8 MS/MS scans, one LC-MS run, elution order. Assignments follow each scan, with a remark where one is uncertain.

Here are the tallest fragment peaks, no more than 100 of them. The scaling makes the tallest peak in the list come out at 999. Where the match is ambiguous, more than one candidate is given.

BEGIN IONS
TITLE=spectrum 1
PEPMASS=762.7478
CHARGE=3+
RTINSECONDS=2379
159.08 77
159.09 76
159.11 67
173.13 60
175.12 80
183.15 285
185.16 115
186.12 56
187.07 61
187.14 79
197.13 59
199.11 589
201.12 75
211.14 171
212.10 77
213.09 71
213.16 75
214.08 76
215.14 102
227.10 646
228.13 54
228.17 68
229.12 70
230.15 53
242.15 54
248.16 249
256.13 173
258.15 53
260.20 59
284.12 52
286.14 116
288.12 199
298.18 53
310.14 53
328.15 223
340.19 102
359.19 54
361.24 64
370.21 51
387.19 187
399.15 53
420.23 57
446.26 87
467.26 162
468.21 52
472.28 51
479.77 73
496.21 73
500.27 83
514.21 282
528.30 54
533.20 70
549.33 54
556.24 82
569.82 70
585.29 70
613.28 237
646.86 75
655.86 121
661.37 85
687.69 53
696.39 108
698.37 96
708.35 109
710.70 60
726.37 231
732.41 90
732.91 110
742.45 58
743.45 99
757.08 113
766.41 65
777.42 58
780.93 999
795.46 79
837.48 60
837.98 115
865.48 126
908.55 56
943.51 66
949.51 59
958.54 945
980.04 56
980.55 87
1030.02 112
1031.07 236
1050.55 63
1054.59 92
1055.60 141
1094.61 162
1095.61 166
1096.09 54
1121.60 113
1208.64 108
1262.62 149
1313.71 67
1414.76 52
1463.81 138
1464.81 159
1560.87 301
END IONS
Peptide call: PETGEVLPPGSKGELVFSTITK
Conf.: 0.99
Matched intensity: 63%
Peaks accounted for: 159.08 = int(TG), 183.15 = int(LP-CO), 185.16 = int(VL-CO), 186.12 = int(KG), 187.07 = int(GE), 187.14 = int(TI-CO), 197.13 = int(TI-H2O), 199.11 = a2, 201.12 = int(EV-CO), 211.14 = int(LP), 213.16 = int(VL), 215.14 = int(TI), 227.10 = b2, 229.12 = int(EV), 230.15 = y2-H2O, 248.16 = y2, 286.14 = int(GEV), 288.12 = int(ETG), 310.14 = b3-H2O, 328.15 = b3, 340.19 = y6-NH3++, 361.24 = y3, 370.21 = int(PGSK), 387.19 = int(TGEV), 446.26 = y8-NH3++, 467.26 = int(PPGSK), 496.21 = b5-H2O, 514.21 = b5, 549.33 = y5, 585.29 = a6, 613.28 = b6, 646.86 = y12-NH3++, 696.39 = y6, 698.37 = a7, 708.35 = b7-H2O, 726.37 = b7, 732.41 = y14++, 732.91 = y14++ isotope, 757.08 = precursor-NH3+++, 780.93 = y15++, 795.46 = y7, 837.48 = y16++, 837.98 = y16++ isotope, 908.55 = y8, 980.04 = y19++, 980.55 = y19++ isotope, 1094.61 = y10, 1095.61 = y10 isotope, 1463.81 = y14, 1464.81 = y14 isotope, 1560.87 = y15

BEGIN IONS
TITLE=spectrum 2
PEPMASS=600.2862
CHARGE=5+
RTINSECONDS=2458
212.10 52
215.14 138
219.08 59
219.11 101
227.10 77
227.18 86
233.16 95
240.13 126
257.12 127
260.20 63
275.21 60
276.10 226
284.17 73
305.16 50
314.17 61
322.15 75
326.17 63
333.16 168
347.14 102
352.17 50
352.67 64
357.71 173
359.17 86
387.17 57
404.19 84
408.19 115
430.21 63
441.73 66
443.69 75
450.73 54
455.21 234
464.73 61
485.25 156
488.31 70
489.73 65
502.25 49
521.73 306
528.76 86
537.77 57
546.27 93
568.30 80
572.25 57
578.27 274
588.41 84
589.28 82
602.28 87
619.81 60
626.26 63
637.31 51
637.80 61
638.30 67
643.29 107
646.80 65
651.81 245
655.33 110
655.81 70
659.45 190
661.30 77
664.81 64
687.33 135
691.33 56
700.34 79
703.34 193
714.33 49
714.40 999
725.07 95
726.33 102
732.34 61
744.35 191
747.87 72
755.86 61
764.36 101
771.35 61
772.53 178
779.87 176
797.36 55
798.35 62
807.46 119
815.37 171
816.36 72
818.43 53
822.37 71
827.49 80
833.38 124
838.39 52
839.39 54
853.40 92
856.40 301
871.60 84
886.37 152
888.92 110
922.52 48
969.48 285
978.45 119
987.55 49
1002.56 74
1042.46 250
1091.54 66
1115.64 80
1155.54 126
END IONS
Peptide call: EKMANAATIAGM(diox)AFANAFLGVC(cam)HSM(ox)AHK
Conf.: 0.20
Could also be: EKM(diox)ANAATIAGMAFANAFLGVC(cam)HSM(ox)AHK, probability 0.15
Too few site-determining ions to place the modification firmly.
Peaks accounted for, assuming the first: 240.13 = b2-H2O, 257.12 = int(ANA), 284.17 = y2, 333.16 = int(FAN), 404.19 = int(AFAN), 430.21 = int(LGVC(cam)), 443.69 = y7++, 489.73 = y9-CH4SO++, 502.25 = y4, 521.73 = y9++, 546.27 = y10-CH4SO++, 572.25 = y5-NH3, 578.27 = y10++, 589.28 = y5, 602.28 = b12-H2O++, 619.81 = y11-CH4SO++, 637.80 = b13-H2O++, 638.30 = b13-H2O++ isotope, 646.80 = b13++, 651.81 = y11++, 655.33 = y12-CH4SO++, 687.33 = y12++, 726.33 = y6, 744.35 = y13++, 747.87 = y14-CH4SO++, 755.86 = b15++, 771.35 = y14-NH3++, 779.87 = y14++, 822.37 = y7-CH4SO, 839.39 = b17-H2O++, 853.40 = y15++, 886.37 = y7, 888.92 = y16++, 978.45 = y9-CH4SO, 1042.46 = y9, 1091.54 = y10-CH4SO, 1155.54 = y10

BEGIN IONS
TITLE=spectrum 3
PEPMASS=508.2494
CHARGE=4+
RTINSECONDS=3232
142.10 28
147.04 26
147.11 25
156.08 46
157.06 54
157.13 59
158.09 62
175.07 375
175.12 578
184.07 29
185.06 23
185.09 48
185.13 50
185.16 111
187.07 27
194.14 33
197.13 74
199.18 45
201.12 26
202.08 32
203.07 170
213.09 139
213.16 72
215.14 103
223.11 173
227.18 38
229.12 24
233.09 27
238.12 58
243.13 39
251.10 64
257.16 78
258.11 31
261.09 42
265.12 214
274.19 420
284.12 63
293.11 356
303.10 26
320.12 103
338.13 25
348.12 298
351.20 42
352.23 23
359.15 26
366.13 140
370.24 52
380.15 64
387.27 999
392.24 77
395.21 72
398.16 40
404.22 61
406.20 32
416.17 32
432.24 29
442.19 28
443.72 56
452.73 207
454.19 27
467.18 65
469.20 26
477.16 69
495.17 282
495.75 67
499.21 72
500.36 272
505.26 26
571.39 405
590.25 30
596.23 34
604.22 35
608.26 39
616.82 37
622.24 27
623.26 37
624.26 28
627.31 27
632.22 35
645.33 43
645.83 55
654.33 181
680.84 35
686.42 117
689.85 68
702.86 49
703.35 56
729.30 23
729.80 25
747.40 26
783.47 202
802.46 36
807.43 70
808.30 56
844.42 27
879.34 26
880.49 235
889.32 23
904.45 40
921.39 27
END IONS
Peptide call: DSYEIATEISNPDAILVR and an aluminium ion in place of three protons (+23.958 Da), position not fixed by the fragments
Conf.: 0.90
Peaks accounted for: 157.13 = int(IA-CO), 158.09 = y1-NH3, 175.07 = a2, 175.12 = y1, 184.07 = int(SN-H2O), 185.06 = b2-H2O, 185.13 = int(IA), 185.16 = int(LV-CO), 194.14 = y3++, 199.18 = int(IL-CO), 201.12 = int(IS), 202.08 = int(SN), 203.07 = b2, 213.16 = int(LV), 215.14 = int(EI-CO), 223.11 = int(SY-CO), 227.18 = int(IL), 233.09 = int(SY-H2O), 243.13 = int(EI), 251.10 = int(SY), 257.16 = y2-NH3, 265.12 = int(YE-CO), 274.19 = y2, 293.11 = int(YE), 338.13 = a3, 348.12 = b3-H2O, 366.13 = b3, 370.24 = y3-NH3, 380.15 = int(SYE), 387.27 = y3, 395.21 = y7-H2O++, 404.22 = y7++, 406.20 = int(YEI), 452.73 = y8-NH3++, 467.18 = a4, 477.16 = b4-H2O, 495.17 = b4, 495.75 = y9-H2O++, 500.36 = y4, 571.39 = y5, 590.25 = b5-H2O, 608.26 = b5, 616.82 = y11-H2O++, 702.86 = y13-H2O++, 703.35 = y13-NH3++, 807.43 = y7, 904.45 = y8-NH3

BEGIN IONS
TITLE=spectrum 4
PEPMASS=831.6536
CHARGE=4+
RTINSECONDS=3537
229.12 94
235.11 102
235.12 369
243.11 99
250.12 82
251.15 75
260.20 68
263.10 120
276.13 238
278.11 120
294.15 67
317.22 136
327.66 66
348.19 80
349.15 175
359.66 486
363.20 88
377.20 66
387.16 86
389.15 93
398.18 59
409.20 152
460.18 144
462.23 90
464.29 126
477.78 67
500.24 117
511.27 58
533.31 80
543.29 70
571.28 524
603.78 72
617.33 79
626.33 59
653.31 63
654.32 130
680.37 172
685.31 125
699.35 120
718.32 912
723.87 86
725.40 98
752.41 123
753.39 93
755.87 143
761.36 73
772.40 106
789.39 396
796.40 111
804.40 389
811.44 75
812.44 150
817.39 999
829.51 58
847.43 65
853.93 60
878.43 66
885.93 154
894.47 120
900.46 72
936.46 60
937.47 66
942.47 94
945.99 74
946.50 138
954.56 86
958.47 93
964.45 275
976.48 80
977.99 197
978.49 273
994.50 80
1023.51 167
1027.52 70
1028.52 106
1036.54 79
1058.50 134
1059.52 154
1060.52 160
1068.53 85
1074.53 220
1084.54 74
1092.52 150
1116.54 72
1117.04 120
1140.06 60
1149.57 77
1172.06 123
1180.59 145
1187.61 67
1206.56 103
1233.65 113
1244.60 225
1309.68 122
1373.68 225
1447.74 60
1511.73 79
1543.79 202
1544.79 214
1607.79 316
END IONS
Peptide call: DRDIAM(ox)VFQNYALYPHM(ox)SVFDNISFGLK
Conf.: 0.75
Peaks accounted for: 229.12 = int(DI), 235.11 = int(YA), 235.12 = int(PH), 243.11 = int(QN), 250.12 = int(NY-CO), 260.20 = y2, 263.10 = int(FD), 276.13 = int(FQ), 278.11 = int(NY), 317.22 = y3, 348.19 = int(YAL), 349.15 = int(NYA), 359.66 = b6++, 387.16 = b3, 398.18 = int(YPH), 409.20 = b7++, 462.23 = int(NYAL), 464.29 = y4, 500.24 = b4, 511.27 = int(LYPH), 533.31 = y5-H2O, 543.29 = a5, 571.28 = b5, 603.78 = b10++, 654.32 = b6-CH4SO, 685.31 = b11++, 718.32 = b6, 723.87 = y13-CH4SO++, 753.39 = b7-CH4SO, 755.87 = y13++, 772.40 = y14-CH4SO++, 789.39 = a7, 804.40 = y14++, 817.39 = b7, 853.93 = y15-CH4SO++, 885.93 = y15++, 900.46 = b8-CH4SO, 936.46 = a8, 942.47 = y16++, 945.99 = y17-CH4SO++, 946.50 = y17-CH4SO++ isotope, 964.45 = b8, 977.99 = y17++, 978.49 = y17++ isotope, 1023.51 = y9-NH3, 1027.52 = y18-CH4SO++, 1028.52 = b9-CH4SO, 1059.52 = y18++, 1084.54 = y19-CH4SO++, 1092.52 = b9, 1116.54 = y19++, 1117.04 = y19++ isotope, 1172.06 = y20-NH3++, 1206.56 = b10, 1309.68 = y12-CH4SO, 1373.68 = y12, 1543.79 = y14-CH4SO, 1544.79 = y14-CH4SO isotope, 1607.79 = y14

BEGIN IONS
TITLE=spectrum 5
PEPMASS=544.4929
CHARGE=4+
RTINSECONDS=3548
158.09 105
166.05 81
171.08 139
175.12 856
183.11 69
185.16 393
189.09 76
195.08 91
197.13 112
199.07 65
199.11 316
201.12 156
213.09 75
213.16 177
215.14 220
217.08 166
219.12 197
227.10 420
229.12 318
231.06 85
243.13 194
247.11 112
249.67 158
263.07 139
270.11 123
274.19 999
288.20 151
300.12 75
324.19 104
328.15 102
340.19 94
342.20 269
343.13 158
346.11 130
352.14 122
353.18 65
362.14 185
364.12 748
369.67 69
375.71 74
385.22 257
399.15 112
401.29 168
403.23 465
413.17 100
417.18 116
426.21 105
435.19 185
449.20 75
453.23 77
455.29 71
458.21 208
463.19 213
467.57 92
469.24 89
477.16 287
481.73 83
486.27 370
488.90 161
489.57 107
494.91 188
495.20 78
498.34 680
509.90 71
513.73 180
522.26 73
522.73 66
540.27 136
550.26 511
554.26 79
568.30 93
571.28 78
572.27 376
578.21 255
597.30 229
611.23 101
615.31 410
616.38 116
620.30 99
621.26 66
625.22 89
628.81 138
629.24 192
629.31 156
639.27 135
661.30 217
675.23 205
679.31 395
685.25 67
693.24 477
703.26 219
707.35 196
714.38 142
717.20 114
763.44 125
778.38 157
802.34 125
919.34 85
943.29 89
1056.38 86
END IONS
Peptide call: ADMVDDEELIELVEM(ox)EVR plus an aluminium ion in place of three protons (+23.958 Da), site not determined
Conf.: 0.90
Peaks accounted for: 158.09 = y1-NH3, 175.12 = y1, 274.19 = y2, 324.19 = int(ELV-H2O), 342.20 = int(ELV), 343.13 = y5-H2O++, 352.14 = y5++, 385.22 = y3-H2O, 403.23 = y3, 417.18 = b4, 426.21 = y7-CH4SO++, 449.20 = y7-H2O++, 455.29 = int(IELV), 458.21 = y7++, 486.27 = y4-CH4SO, 495.20 = int(ELVE(al)), 513.73 = y8-H2O++, 522.73 = y8++, 550.26 = y4, 639.27 = y5-CH4SO, 685.25 = y5-H2O, 703.26 = y5, 802.34 = y6

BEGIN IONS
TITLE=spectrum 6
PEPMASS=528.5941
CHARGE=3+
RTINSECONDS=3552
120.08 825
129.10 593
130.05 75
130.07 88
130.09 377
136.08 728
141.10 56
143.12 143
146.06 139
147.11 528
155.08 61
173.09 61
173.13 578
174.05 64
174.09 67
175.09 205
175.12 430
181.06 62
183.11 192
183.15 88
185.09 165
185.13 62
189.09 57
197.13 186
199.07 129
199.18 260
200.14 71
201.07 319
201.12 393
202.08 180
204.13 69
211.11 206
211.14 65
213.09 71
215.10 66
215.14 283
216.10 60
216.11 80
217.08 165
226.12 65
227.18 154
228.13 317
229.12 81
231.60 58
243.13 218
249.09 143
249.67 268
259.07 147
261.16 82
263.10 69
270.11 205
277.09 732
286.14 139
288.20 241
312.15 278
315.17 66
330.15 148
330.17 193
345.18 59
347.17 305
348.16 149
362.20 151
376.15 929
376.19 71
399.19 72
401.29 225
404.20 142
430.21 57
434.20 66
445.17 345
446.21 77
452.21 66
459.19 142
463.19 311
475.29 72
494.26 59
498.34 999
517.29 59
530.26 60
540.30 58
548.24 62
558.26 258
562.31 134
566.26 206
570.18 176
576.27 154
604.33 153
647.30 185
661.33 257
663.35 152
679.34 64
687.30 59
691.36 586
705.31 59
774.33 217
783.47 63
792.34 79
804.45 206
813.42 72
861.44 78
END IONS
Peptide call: M(ox)EVSIESLLNSW(diox)K
Conf.: 0.90
Matched intensity: 35%
Peaks accounted for: 129.10 = y1-H2O, 130.09 = y1-NH3, 147.11 = y1, 213.09 = b2-CH4SO, 249.09 = a2, 259.07 = b2-H2O, 277.09 = b2, 312.15 = b3-CH4SO, 315.17 = int(LNS), 330.17 = int(SIE), 347.17 = y2-H2O, 348.16 = a3, 376.15 = b3, 399.19 = b4-CH4SO, 434.20 = y3-H2O, 445.17 = b4-H2O, 452.21 = y3, 463.19 = b4, 548.24 = y4-H2O, 558.26 = b5-H2O, 566.26 = y4, 576.27 = b5, 661.33 = y5-H2O, 679.34 = y5, 687.30 = b6-H2O, 705.31 = b6, 774.33 = b7-H2O, 792.34 = b7, 861.44 = y7-H2O

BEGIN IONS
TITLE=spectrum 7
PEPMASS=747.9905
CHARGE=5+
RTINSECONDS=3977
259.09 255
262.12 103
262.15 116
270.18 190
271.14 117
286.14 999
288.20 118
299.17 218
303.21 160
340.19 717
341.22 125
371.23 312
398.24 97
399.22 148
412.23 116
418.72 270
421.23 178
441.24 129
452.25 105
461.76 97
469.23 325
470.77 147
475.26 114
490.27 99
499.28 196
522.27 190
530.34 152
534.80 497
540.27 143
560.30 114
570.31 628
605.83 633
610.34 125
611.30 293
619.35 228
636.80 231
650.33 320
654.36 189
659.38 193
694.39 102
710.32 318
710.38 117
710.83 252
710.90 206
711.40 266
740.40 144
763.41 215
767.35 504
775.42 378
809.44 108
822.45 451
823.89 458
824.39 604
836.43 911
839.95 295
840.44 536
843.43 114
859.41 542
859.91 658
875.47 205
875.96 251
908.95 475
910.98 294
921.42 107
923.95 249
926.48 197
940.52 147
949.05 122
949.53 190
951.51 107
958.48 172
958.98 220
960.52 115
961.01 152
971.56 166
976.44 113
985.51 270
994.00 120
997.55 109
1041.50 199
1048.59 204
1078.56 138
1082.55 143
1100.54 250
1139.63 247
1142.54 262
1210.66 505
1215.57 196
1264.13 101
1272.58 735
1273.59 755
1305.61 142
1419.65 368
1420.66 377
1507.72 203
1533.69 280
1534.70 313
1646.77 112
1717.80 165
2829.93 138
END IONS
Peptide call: KVHDFLTVGAAAPLQ(deam)EAAVVALNFGDDYYENLKR
Conf.: 0.98
Matched intensity: 71%
Peaks accounted for: 259.09 = int(Q(deam)E), 262.12 = int(NF), 270.18 = int(AVV), 271.14 = int(GAAA), 299.17 = int(ALN), 303.21 = y2, 340.19 = int(PLQ(deam)), 341.22 = int(AAVV), 371.23 = int(LTVG), 398.24 = int(VALN), 412.23 = b7-H2O++, 421.23 = b7++, 461.76 = b8-H2O++, 469.23 = int(PLQ(deam)E), 470.77 = b8++, 490.27 = b9-H2O++, 499.28 = b9++, 530.34 = y4, 534.80 = b10++, 540.27 = int(PLQ(deam)EA), 560.30 = b16+++, 570.31 = b11++, 605.83 = b12++, 611.30 = int(PLQ(deam)EAA), 636.80 = y10++, 654.36 = b13++, 659.38 = y5, 710.90 = b14++, 711.40 = b14++ isotope, 740.40 = b6, 767.35 = y12++, 775.42 = b15++, 822.45 = y6, 823.89 = y13++, 824.39 = y13++ isotope, 839.95 = b16++, 840.44 = b16++ isotope, 859.41 = y14++, 859.91 = y14++ isotope, 875.47 = b17++, 875.96 = b17++ isotope, 908.95 = y15++, 910.98 = b18++, 940.52 = b8, 951.51 = b19-H2O++, 958.48 = y16++, 958.98 = y16++ isotope, 960.52 = b19++, 961.01 = b19++ isotope, 985.51 = y7, 994.00 = y17++, 997.55 = b9, 1100.54 = y8, 1139.63 = b11, 1210.66 = b12, 1215.57 = y9, 1272.58 = y10, 1273.59 = y10 isotope, 1419.65 = y11, 1420.66 = y11 isotope, 1533.69 = y12, 1534.70 = y12 isotope, 1646.77 = y13, 1717.80 = y14

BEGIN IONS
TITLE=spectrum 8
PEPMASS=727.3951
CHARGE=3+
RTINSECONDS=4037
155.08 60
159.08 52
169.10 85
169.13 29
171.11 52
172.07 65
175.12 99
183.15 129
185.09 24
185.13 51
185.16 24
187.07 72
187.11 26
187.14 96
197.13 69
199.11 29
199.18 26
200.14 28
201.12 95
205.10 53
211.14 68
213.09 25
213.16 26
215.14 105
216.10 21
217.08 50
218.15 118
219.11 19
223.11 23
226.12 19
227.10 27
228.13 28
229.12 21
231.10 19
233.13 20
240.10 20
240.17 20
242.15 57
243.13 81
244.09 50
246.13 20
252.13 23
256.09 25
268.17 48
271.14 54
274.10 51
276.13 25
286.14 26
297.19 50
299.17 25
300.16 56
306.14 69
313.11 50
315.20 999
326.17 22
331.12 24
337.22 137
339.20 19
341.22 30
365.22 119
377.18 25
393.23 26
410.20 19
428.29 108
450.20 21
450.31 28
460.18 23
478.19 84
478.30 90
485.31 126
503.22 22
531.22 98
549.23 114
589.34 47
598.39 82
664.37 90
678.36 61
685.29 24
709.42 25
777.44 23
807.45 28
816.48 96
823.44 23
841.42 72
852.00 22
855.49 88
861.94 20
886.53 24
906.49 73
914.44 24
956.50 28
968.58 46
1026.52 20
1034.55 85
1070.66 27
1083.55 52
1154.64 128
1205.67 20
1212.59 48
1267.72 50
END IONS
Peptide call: GDTGFAPGPILGELQ(deam)QIGIPAK
Conf.: 0.65
Could also be: GDTGFAPGPILGELQQ(deam)IGIPAK, probability 0.35
Too few site-determining ions to place the modification firmly.
Peaks accounted for, assuming the first: 155.08 = int(PG), 159.08 = int(TG), 169.10 = int(AP), 171.11 = int(LG), 183.15 = int(PI-CO), 187.07 = int(GE), 200.14 = y2-H2O, 201.12 = y2-NH3, 205.10 = int(GF), 211.14 = int(PI), 215.14 = int(EL-CO), 217.08 = int(DT), 218.15 = y2, 219.11 = int(FA), 226.12 = int(APG), 242.15 = int(QI), 243.13 = int(EL), 252.13 = int(PGP), 256.09 = b3-H2O, 268.17 = int(GPI), 274.10 = b3, 276.13 = int(GFA), 297.19 = y3-H2O, 299.17 = int(QIG), 300.16 = int(LGE), 306.14 = int(TGF), 313.11 = b4-H2O, 315.20 = y3, 331.12 = b4, 339.20 = int(GIPA), 365.22 = int(PGPI), 377.18 = int(TGFA), 428.29 = y4, 450.20 = a5, 460.18 = b5-H2O, 478.19 = b5, 478.30 = int(PGPIL), 485.31 = y5, 531.22 = b6-H2O, 549.23 = b6, 598.39 = y6, 685.29 = b8-H2O, 709.42 = y7-NH3, 816.48 = y16++, 852.00 = y17++, 855.49 = y8, 968.58 = y9, 1026.52 = b11, 1083.55 = b12, 1154.64 = y11, 1212.59 = b13, 1267.72 = y12

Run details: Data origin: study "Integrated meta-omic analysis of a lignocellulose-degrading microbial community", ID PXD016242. Sample details: organism: SEM1b microbial consortium (Ruminiclostridium thermocellum, Coprothermobacter proteolyticus, Methanothermobacter thermautotrophicus and others); material: cells from culture; medium: spruce cellulose medium; time: 23 h. Cleavage enzyme: trypsin. Setup: Q Exactive, HCD.